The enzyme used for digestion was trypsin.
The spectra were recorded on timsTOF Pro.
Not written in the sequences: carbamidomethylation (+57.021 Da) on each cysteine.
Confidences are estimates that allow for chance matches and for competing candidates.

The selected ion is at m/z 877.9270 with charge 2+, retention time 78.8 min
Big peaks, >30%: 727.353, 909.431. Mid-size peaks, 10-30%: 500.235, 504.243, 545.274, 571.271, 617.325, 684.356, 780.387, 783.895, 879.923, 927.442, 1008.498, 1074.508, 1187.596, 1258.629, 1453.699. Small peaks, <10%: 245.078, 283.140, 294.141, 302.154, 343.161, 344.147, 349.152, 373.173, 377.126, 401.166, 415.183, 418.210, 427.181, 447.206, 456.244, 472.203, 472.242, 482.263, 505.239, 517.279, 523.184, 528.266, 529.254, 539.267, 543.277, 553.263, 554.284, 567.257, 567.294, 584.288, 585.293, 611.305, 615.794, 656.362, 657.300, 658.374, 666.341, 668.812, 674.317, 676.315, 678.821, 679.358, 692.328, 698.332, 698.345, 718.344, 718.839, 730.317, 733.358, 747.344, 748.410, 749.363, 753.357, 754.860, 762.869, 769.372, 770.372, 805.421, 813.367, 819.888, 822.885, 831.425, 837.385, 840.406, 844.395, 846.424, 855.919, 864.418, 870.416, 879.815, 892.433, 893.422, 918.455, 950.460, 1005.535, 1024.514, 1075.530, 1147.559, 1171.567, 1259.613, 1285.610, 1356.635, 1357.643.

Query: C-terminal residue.
Valine [V].

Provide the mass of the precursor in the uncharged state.
Take the m/z, subtract 1.00728, multiply what remains by 2, and you get 1753.839 Da.

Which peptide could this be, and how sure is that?
1. GMIPANYVEYIRDDV: 99%

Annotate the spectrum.
PAN internal (283.140), b3 (302.154), ANY internal (349.152), y4 (504.243), PANYV internal (545.274), b6-17 (567.257), b6 (584.288), y5 (617.325), PANYVE internal (674.317), y11^2 (678.821), y12-18^2 (718.344), y12-17^2 (718.839), y12^2 (727.353), b7-17 (730.317), b7 (747.344), b13-17^2 (753.357), y6 (780.387), y13^2 (783.895), y14-18^2 (840.406), b8 (846.424), y7 (909.431), y8 (1008.498), y9 (1171.567), y10 (1285.610), y11 (1356.635), y11 isotope (1357.643), y12 (1453.699)

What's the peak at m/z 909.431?
m/z 909.431 is identified as y7, representing the last 7 residues (EYIRDDV), charge 1+.

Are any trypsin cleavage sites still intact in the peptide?
The chain stayed uncut after R12, which makes 1.

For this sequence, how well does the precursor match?
From the calculated m/z, 877.9245, an error of +2.8 ppm follows.

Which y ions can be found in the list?
y4, y5, y6, y7, y8, y9, y10, y11, y12 and y13.